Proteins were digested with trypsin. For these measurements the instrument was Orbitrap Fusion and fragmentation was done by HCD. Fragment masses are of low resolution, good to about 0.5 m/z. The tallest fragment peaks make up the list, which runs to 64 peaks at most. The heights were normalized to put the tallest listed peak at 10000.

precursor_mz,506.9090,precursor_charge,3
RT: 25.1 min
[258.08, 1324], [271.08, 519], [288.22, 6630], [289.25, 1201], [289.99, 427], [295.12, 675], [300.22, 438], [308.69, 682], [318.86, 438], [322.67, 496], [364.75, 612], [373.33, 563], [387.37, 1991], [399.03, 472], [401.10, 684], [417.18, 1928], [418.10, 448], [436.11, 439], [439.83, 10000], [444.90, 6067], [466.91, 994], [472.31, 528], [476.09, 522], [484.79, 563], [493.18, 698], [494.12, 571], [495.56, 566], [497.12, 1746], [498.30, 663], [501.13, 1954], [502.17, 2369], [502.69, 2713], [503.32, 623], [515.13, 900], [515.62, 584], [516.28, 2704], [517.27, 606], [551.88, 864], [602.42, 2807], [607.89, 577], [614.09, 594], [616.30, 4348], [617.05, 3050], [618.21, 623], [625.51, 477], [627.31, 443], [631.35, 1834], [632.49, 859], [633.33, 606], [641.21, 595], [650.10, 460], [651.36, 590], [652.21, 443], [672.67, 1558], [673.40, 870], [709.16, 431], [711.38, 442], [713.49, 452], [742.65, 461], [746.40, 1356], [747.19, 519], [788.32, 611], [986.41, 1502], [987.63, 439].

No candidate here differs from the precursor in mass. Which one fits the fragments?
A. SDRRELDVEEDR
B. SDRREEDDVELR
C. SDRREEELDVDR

Option: B; peptide: SDRREEDDVELR.

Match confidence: confident
Peak annotations: 258.08 (b(4)++), 288.22 (y(2)), 322.67 (b(5)++), 387.37 (b(6)++), 417.18 (y(3)), 418.10 (y(3) isotope), 439.83 (y(10)+++), 444.90 (b(7)++), 501.13 (precursor-H2O+++), 502.17 (b(8)++), 515.13 (b(4)), 516.28 (y(4)), 517.27 (y(4) isotope), 551.88 (b(9)++), 616.30 (b(10)++), 627.31 (b(5)-NH3), 631.35 (y(5)), 632.49 (y(5) isotope), 672.67 (b(11)++), 746.40 (y(6)), 986.41 (y(8)-H2O or b(8)-NH3)